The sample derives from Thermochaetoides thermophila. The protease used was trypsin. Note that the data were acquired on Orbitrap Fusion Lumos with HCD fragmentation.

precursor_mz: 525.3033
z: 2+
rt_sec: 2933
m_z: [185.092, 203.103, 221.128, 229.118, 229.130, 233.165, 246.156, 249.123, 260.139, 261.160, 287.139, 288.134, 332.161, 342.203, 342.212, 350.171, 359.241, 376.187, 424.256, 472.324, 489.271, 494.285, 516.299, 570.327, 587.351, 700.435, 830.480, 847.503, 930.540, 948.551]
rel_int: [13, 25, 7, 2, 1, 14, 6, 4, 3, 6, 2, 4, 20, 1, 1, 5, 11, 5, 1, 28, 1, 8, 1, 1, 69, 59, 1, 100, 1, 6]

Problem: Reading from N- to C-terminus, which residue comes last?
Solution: R, that is, arginine.

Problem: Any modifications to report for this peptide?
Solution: The answer is no.

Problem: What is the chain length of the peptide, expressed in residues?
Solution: A total of 9 residues.

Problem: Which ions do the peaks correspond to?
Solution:
* 847.503 = y7
* 587.351 = y5
* 700.435 = y6
* 472.324 = y4
* 203.103 = b2
* 332.161 = b3-H2O
* 233.165 = int. FL-CO
* 185.092 = b2-H2O
* 359.241 = y3
* 221.128 = int. TF-CO
* 948.551 = y8
* 261.160 = int. FL
* 246.156 = y2
* 376.187 = int. FLD
* 350.171 = b3
* 249.123 = int. TF
* 229.118 = int. LD
* 489.271 = int. FLDI
* 424.256 = y7^2
* 830.480 = y7-NH3
* 516.299 = precursor-H2O^2
* 342.212 = y3-NH3
* 229.130 = y2-NH3
* 570.327 = y5-NH3
* 930.540 = y8-H2O
* 342.203 = int. LDI

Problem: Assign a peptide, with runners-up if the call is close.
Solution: TTFLDILAR, 0.99

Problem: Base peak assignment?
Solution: At m/z 847.503: y7, corresponding to the last 7 residues (FLDILAR), charge 1+.